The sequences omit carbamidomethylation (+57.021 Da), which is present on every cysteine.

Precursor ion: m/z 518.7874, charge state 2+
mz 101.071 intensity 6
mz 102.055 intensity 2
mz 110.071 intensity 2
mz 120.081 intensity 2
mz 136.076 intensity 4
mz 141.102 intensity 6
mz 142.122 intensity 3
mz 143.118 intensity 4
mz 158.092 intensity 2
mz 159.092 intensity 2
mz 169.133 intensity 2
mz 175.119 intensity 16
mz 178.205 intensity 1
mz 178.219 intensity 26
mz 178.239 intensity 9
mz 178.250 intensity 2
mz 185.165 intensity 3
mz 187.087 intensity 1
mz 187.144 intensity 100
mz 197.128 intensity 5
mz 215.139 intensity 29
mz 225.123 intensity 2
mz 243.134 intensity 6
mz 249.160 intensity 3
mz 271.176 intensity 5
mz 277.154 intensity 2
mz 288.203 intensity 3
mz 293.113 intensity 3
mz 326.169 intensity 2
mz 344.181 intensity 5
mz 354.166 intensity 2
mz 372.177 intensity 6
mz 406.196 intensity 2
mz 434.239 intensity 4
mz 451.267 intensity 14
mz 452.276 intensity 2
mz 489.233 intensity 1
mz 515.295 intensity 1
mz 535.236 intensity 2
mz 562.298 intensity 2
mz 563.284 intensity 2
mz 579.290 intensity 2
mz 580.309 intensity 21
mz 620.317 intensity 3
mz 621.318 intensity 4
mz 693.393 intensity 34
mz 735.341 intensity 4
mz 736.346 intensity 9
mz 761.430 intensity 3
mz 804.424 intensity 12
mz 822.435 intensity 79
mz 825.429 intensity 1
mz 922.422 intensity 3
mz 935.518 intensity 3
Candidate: TLEIEYIR
Probability: 0.99
Formula: C47H77N11O15
Theoretical neutral mass: 1035.5601 Da
Mass error: +0.2 ppm
Explained intensity: 78%
Cleavages seen: 7 of 7
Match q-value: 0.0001
Residues whose order the peaks leave open: none
Interpreted peaks: 102.055 -> imm. E | 136.076 -> imm. Y | 158.092 -> y1-NH3 | 175.119 -> y1 | 187.144 -> a2 | 197.128 -> b2-H2O | 215.139 -> b2 | 225.123 -> internal-LE-H2O | 243.134 -> internal-LE | 249.160 -> internal-YI-CO | 271.176 -> y2-NH3 | 277.154 -> internal-YI | 288.203 -> y2 | 293.113 -> internal-EY | 326.169 -> b3-H2O | 344.181 -> b3 | 354.166 -> internal-EIE-H2O | 372.177 -> internal-EIE | 406.196 -> internal-IEY | 434.239 -> y3-NH3 | 451.267 -> y3 | 535.236 -> internal-EIEY | 562.298 -> y4-H2O | 563.284 -> y4-NH3 | 580.309 -> y4 | 693.393 -> y5 | 804.424 -> y6-H2O | 822.435 -> y6 | 935.518 -> y7

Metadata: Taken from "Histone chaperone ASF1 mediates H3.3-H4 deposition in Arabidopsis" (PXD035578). The biological source of the sample is Arabidopsis thaliana. Experimental condition: strain: Col-0; method: IP-MS, 140 min gradient, Orbitrap. Proteolysis was carried out with trypsin. Which fragmentation method? HCD.